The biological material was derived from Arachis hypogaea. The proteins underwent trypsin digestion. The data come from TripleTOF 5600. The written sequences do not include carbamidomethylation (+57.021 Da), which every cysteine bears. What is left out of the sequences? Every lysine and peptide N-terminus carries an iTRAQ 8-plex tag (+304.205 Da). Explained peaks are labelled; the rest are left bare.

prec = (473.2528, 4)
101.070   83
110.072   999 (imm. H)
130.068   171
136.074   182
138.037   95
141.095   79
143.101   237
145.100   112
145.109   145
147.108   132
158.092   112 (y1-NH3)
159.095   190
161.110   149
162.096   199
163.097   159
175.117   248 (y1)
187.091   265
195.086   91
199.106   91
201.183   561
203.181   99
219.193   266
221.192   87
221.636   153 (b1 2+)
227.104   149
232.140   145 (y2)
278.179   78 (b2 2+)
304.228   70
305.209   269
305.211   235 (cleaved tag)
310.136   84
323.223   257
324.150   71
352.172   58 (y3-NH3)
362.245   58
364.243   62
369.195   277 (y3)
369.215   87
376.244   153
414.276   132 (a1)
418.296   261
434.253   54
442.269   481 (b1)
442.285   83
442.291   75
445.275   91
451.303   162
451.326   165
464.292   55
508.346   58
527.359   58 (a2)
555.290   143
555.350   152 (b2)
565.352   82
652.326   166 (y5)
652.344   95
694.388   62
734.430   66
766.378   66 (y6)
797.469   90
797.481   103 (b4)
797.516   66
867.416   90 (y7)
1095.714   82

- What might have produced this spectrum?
  HLLEPETNPWHGR, 99%

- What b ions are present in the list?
  b1, b2 and b4.

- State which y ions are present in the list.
  y1, y2, y3, y5, y6 and y7.

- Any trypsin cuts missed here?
  No missed sites.